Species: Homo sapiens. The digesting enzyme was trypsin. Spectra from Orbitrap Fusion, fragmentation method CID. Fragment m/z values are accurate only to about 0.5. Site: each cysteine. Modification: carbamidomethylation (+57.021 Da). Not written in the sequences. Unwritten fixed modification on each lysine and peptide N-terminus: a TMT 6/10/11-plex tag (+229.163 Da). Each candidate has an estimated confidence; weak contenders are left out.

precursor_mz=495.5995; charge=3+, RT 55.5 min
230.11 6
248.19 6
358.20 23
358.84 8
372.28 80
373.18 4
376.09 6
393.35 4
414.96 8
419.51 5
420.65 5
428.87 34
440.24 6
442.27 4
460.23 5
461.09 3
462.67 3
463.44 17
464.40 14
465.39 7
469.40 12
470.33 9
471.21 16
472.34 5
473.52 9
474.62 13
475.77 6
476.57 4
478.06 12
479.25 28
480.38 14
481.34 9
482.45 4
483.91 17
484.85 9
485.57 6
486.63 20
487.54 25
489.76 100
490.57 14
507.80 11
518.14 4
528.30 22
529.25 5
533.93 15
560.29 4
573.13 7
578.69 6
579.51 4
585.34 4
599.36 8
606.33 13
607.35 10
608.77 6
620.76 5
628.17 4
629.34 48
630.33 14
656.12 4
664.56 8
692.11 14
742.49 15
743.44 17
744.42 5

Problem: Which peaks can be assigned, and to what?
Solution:
ion	m/z
y4	471.21
y5 +G	528.30
y6 +T	629.34
y7 +L	742.49
y8++ +H	440.24
b4	606.33
b5 +H	743.44
b6++ +L	428.87
b7++ +T	479.25
b8++ +G	507.80
precursor-H2O+++	489.76
y4 13C	472.34
y5 13C	529.25
y6 13C	630.33
b5 13C	744.42

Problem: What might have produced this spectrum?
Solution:
* TMSGHLTGPQAR | 99%

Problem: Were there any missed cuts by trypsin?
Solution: No.

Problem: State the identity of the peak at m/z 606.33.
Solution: The peak at m/z 606.33 is b4: the first 4 residues (TMSG), charge 1+.